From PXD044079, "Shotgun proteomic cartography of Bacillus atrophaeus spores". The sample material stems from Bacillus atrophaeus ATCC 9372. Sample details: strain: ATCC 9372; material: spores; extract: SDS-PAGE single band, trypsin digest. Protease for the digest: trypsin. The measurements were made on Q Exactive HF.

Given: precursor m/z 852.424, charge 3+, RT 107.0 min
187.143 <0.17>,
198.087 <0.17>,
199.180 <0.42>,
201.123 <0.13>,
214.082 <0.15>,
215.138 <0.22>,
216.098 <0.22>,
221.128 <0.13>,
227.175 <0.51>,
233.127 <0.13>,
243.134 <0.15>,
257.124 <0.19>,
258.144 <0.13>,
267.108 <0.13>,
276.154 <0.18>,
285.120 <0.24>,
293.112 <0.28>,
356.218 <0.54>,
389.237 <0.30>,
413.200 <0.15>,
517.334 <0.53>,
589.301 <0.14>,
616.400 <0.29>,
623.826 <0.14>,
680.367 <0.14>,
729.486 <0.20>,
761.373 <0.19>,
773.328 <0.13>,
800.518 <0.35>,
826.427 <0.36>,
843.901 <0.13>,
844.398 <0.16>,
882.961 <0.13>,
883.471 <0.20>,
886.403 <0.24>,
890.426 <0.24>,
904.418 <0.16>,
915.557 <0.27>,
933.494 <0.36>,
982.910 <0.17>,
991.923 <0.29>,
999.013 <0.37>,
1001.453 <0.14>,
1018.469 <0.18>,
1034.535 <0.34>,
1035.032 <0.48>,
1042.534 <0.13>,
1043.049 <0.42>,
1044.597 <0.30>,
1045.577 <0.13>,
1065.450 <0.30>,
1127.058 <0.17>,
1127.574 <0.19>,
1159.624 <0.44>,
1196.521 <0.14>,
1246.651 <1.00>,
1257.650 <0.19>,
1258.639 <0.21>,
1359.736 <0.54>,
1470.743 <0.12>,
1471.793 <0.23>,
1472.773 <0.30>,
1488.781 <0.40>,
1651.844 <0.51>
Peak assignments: 1246.651 = y11 | 1359.736 = y12 | 517.334 = y4 | 1651.844 = y14 | 1035.032 = y18++ isotope | 1159.624 = y10 | 1488.781 = y13 | 999.013 = y17++ | 933.494 = y16++ | 826.427 = y14++ | 800.518 = y7 | 1034.535 = y18++ | 1044.597 = y9 | 389.237 = y3 | 616.400 = y5 | 293.112 = int YE | 915.557 = y8 | 886.403 = b10-H2O | 285.120 = b4-H2O | 215.138 = int TI | 216.098 = b3 | 729.486 = y6 | 257.124 = int GQA | 276.154 = y2 | 1127.058 = y20++ | 198.087 = b3-H2O | 187.143 = int TI-CO | 904.418 = b10 | 243.134 = int EL | 1196.521 = b12 | 623.826 = y11++ | 680.367 = y12++ | 258.144 = y2-H2O | 201.123 = int LS | 882.961 = y15++ | 773.328 = b9-H2O | 1470.743 = y13-H2O
Top candidate: AGSSGQAMTIYELSDEDALVKLEK
Confidence: 99%
Also possible: -
Modifications: none; Theoretical neutral mass: 2554.2472 Da; Bonds covered: 19 of 23; From protein: DEAD-box ATP-dependent RNA helicase CshB (cshB, A0ABN3ZFP7); Location: 339-362; Organism: Bacillus atrophaeus